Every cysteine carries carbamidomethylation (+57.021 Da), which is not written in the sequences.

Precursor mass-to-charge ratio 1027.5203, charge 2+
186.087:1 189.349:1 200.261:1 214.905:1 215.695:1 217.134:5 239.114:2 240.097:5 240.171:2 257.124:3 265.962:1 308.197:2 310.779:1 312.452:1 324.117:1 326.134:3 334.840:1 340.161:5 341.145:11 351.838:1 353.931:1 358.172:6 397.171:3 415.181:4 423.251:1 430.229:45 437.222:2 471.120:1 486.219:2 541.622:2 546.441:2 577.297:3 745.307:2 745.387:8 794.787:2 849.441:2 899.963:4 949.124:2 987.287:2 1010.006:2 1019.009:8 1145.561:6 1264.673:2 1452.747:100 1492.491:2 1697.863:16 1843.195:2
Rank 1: QQTPFPPLGQTNPAFPGEK
Estimated confidence: 90%
Modified residues: none
Matched intensity: 73%
Cleavages seen: 7 of 18
Protein: Poly(rC)-binding protein 3 (Pcbp3, P57722)
Termini: one end was not made by the enzyme
Order taken from the database: P4-F5, P6-L8, G9-N12, P13-A14, P16-K19
Peak labels:
186.087 1 internal-GQ
189.349 1 unknown
200.261 1 unknown
214.905 1 unknown
215.695 1 unknown
217.134 5 unknown
239.114 2 b2-H2O
240.097 5 b2-NH3
240.171 2 unknown
257.124 3 b2
265.962 1 unknown
308.197 2 internal-PPL
310.779 1 unknown
312.452 1 unknown
324.117 1 unknown
326.134 3 unknown
334.840 1 unknown
340.161 5 b3-H2O
341.145 11 b3-NH3
351.838 1 unknown
353.931 1 unknown
358.172 6 b3
397.171 3 unknown
415.181 4 unknown
423.251 1 unknown
430.229 45 y4
437.222 2 unknown
471.120 1 unknown
486.219 2 unknown
541.622 2 unknown
546.441 2 unknown
577.297 3 y5
745.307 2 unknown
745.387 8 y7
794.787 2 unknown
849.441 2 unknown
899.963 4 unknown
949.124 2 unknown
987.287 2 unknown
1010.006 2 unknown
1019.009 8 parent-NH3(2+)
1145.561 6 y11
1264.673 2 unknown
1452.747 100 y14
1492.491 2 unknown
1697.863 16 unknown
1843.195 2 unknown

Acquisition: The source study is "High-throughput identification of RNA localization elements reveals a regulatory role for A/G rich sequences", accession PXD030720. organism=Mus musculus. Recorded for this sample: material: RNA pull-down eluate from differentiated neuronal cell lysate; extract: desthiobiotinylated RNA affinity purification. Digestion enzyme: trypsin. Source instrument: Q Exactive HF. The peak lists were processed by MaxQuant, which moves fragments of known charge to their 1+ m/z.